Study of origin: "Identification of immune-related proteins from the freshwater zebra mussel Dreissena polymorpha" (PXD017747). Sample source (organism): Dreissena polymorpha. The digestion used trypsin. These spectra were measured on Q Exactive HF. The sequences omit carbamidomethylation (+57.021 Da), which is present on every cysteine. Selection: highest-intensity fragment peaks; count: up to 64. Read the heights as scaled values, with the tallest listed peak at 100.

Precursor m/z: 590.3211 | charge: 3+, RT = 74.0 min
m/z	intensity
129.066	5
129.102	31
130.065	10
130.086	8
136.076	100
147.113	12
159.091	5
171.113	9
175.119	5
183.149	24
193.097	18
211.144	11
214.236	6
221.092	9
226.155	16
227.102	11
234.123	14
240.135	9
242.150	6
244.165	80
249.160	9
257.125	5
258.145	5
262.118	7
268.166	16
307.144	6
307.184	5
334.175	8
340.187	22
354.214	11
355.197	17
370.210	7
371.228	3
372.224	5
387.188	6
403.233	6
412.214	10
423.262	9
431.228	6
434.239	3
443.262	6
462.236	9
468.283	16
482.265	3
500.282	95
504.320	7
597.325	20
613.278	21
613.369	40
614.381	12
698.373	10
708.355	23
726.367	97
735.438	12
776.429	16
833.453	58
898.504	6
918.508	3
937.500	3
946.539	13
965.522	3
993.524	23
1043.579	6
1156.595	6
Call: (ac)-SEKPELPLGYLGAQPK - 98%
Mods: acetylation on the N-terminus; Chemical formula: C81H129N19O25; Precursor error: +0.4 ppm; Matched intensity: 85%; Bonds covered: 12 of 15; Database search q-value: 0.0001; Protein match: KY-like immunoglobulin-like domain-containing protein (DPMN_098605, A0A9D4LCH7)
Peak labels: imm Y 136.076, b6 726.367, y5 500.282, y2 244.165, y8 833.453, y6 613.369, y1-H2O 129.102, int. LP-CO 183.149, b6-H2O 708.355, b9 993.524, int. PEL 340.187, b5 613.278, int. GY-CO 193.097, y3-NH3 355.197, y7 776.429, int. KPEL 468.283, int. PLG 268.166, y2-H2O 226.155, y9 946.539, y1 147.113, int. PE 227.102, int. LP 211.144, y3-H2O 354.214, b7^2 412.214, a6 698.373, int. GY 221.092, int. EK-H2O 240.135, int. LG 171.113, int. LGY 334.175, y1-NH3 130.086, int. LGAQ 370.210, y10 1043.579, b3 387.188, int. PLGY 431.228, int. LGA 242.150, b10 1156.595, y4 443.262, b5^2 307.144, int. GAQ 257.125, int. EK 258.145, y3 372.224, int. GA 129.066, y6^2 307.184